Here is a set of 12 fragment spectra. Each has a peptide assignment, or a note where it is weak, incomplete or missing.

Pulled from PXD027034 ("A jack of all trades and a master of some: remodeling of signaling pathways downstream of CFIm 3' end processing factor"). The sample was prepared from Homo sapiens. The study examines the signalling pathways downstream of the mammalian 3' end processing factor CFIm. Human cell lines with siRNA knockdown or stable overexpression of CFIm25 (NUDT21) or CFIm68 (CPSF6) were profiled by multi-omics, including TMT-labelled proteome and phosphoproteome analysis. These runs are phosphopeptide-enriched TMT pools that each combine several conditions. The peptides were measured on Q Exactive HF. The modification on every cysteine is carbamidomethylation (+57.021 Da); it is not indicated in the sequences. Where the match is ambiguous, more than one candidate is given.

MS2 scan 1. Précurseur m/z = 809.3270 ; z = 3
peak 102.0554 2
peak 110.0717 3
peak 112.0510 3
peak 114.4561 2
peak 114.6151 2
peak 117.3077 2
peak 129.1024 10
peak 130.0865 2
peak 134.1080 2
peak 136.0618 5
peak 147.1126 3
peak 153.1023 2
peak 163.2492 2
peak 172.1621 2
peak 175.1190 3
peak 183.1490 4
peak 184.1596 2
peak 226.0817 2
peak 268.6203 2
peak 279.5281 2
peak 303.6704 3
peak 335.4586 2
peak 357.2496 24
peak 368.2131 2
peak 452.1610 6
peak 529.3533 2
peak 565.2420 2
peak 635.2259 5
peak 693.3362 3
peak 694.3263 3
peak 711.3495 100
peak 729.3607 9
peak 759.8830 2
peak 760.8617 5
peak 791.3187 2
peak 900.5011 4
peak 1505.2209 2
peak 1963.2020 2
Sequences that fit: none found

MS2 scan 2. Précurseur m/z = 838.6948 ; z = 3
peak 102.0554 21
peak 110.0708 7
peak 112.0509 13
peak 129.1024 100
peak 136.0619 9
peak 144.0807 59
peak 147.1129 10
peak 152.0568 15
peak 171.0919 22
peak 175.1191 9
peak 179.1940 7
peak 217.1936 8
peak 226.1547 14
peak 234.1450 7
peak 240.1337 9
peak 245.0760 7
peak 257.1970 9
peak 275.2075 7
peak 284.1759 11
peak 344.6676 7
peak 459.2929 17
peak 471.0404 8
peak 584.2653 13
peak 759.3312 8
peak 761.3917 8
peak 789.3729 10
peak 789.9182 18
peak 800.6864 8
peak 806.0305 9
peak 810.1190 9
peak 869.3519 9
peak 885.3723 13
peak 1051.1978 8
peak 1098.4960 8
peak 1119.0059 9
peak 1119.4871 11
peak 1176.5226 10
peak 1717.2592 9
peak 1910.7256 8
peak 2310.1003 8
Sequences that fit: unassigned

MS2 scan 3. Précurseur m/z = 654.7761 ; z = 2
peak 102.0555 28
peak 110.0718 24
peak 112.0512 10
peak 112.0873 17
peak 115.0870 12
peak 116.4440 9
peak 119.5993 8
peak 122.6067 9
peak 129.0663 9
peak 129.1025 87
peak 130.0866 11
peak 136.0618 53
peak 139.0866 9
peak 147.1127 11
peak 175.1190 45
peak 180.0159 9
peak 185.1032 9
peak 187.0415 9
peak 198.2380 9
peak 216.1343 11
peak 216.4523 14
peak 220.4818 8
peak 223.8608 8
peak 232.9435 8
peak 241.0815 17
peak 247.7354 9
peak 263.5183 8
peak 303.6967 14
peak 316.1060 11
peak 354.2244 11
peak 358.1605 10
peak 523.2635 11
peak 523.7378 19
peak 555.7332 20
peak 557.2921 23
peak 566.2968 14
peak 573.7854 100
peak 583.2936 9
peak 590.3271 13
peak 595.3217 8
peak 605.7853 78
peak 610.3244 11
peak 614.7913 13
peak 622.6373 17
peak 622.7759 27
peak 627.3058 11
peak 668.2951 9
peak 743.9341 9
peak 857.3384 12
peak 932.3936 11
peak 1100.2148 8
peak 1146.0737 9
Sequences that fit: unknown

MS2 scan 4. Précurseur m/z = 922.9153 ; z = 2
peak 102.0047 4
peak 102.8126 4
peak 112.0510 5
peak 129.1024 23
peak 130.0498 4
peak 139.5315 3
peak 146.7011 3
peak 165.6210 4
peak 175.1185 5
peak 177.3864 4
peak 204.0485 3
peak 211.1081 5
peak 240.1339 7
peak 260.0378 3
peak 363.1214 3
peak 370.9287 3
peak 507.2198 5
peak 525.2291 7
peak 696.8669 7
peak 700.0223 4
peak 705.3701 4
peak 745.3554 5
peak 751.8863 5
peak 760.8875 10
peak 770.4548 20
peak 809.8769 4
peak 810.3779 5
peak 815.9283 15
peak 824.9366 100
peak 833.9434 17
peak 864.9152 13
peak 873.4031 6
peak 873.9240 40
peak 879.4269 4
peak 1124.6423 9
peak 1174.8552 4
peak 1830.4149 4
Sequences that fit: unassigned

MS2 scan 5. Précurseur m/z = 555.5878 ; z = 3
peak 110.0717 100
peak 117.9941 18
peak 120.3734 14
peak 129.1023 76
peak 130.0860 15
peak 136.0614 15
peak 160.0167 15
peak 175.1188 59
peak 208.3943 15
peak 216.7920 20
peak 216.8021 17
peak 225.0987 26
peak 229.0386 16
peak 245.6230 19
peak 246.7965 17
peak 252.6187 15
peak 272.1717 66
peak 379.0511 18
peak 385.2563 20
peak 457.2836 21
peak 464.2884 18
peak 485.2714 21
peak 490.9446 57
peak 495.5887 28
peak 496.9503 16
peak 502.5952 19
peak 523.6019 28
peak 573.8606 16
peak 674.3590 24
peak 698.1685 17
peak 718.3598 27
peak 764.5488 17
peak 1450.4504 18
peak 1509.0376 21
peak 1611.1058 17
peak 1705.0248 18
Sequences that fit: not identified

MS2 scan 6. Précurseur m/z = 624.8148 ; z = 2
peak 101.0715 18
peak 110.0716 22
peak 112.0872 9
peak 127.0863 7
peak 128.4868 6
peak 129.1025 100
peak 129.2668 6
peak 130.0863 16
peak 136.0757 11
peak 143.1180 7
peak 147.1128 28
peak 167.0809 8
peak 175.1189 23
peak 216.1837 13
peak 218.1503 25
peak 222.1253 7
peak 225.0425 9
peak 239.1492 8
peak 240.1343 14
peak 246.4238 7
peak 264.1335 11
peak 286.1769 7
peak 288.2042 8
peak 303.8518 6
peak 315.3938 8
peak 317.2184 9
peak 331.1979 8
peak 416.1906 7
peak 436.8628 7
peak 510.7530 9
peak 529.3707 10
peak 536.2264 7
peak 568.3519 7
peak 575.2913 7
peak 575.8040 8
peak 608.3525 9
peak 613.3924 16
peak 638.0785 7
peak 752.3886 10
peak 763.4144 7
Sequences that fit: unknown

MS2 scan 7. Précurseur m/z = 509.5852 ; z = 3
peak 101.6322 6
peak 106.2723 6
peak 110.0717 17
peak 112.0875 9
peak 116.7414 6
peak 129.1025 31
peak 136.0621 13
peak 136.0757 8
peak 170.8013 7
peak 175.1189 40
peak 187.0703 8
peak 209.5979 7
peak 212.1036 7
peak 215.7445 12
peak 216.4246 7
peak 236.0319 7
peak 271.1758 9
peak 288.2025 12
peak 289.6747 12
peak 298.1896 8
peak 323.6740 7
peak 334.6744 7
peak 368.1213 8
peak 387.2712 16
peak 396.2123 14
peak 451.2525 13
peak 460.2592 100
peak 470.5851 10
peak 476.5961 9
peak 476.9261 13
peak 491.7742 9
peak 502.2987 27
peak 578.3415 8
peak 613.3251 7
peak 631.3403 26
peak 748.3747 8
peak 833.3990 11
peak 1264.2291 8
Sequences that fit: no reliable match

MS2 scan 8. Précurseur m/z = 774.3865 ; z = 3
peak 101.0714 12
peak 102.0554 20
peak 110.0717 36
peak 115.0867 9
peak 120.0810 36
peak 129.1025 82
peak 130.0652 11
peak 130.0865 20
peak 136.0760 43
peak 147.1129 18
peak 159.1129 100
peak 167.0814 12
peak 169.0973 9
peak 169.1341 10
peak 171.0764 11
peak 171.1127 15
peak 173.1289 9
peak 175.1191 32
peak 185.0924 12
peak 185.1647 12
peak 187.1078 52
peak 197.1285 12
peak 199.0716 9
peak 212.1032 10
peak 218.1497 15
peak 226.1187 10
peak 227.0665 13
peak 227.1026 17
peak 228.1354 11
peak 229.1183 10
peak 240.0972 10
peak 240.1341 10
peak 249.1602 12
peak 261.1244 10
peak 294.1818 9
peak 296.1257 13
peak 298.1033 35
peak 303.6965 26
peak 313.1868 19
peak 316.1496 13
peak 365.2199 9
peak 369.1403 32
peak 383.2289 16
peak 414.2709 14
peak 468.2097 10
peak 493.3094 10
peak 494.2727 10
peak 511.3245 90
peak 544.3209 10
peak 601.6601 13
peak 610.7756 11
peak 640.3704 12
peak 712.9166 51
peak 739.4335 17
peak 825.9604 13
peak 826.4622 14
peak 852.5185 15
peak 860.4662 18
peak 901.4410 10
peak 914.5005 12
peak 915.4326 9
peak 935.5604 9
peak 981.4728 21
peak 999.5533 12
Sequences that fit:
1. SVESTS(+79.97)PEPSKIM(+15.99)LVEPPVAK (90%)
Formula: C98H166N23O37PS
Assignments:
102.0554  E immonium
129.1025  y1-H2O
130.0865  y1-NH3
147.1129  y1
159.1129  y3(2+)
169.0973  b2-H2O
187.1078  b2
218.1497  y2
294.1818  int. PPV
313.1868  int. PSK
316.1496  b3
365.2199  int. PPVA
414.2709  y4
511.3245  y5
640.3704  y6
712.9166  y13(2+)
739.4335  y7
825.9604  y15(2+)
826.4622  y15(2+) iso1
852.5185  y8
860.4662  y16-H3PO4(2+)
935.5604  y9-CH4SO
999.5533  y9

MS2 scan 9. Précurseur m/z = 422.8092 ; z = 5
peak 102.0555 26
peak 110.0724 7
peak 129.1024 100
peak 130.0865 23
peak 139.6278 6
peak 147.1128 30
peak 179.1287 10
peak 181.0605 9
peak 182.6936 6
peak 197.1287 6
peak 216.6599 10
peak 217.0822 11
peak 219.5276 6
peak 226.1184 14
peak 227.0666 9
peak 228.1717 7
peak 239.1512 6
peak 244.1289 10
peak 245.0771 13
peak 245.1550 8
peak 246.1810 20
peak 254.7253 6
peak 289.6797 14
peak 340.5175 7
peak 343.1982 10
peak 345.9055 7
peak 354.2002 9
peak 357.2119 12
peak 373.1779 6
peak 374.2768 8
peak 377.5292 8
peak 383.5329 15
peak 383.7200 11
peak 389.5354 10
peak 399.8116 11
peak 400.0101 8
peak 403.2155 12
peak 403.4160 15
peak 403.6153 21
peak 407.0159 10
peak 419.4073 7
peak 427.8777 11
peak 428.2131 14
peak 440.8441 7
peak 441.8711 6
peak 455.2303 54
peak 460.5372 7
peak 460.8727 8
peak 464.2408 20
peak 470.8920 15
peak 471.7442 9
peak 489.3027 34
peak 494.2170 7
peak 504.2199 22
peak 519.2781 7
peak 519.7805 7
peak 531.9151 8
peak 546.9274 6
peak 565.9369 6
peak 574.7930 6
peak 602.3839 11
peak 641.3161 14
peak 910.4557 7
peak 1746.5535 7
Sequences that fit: unassigned

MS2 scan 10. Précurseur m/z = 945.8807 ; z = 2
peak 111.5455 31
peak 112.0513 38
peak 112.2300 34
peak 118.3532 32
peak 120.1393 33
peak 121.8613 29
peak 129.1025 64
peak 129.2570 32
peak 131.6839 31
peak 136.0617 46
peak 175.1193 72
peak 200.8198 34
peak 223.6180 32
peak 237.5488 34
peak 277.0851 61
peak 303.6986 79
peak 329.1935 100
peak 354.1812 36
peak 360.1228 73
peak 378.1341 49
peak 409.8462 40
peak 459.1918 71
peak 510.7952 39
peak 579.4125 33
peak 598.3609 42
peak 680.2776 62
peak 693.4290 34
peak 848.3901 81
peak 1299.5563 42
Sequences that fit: no reliable match

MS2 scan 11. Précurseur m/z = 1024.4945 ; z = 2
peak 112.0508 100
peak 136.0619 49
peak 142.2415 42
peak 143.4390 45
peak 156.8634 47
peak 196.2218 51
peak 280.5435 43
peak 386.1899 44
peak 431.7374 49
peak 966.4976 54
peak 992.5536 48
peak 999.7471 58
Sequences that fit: no confident match

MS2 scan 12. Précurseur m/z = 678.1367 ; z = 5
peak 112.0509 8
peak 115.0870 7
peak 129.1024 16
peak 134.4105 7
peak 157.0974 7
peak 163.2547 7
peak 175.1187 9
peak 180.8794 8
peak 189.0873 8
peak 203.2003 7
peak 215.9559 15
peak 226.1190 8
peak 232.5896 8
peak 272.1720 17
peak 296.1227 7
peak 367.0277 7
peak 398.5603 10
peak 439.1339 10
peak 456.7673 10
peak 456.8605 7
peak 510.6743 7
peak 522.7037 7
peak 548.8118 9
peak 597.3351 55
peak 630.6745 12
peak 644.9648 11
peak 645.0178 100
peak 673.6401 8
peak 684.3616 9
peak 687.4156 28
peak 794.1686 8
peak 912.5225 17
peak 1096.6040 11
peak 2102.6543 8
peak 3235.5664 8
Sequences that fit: unassigned